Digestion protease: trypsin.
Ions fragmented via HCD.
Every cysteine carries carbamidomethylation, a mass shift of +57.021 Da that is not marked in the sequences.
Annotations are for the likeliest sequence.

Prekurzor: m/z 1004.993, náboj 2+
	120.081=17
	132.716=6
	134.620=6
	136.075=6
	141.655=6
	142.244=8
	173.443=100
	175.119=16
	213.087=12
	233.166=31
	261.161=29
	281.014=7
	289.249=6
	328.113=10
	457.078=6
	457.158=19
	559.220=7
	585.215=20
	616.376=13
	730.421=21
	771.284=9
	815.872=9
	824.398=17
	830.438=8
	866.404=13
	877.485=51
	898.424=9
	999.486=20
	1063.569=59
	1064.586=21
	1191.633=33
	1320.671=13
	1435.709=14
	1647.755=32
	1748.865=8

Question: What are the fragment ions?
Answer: 120.081: imm(F), 175.119: y1, 213.087: internal PD, 233.166: a2, 261.161: b2, 328.113: internal PDD, 457.158: internal PDDE, 585.215: internal PDDEQ, 616.376: y5, 730.421: y6, 815.872: y13-NH3^2, 824.398: y13^2, 866.404: y14-NH3^2, 877.485: y7, 1063.569: y8, 1191.633: y9, 1320.671: y10, 1435.709: y11, 1647.755: y13

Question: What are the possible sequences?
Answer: FITPDDEQWFNSQLIR (99%)

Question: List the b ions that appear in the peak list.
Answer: b2.

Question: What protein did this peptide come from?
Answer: Dynein axonemal heavy chain 8 (Dnah8, Q91XQ0), residues 2941 to 2956.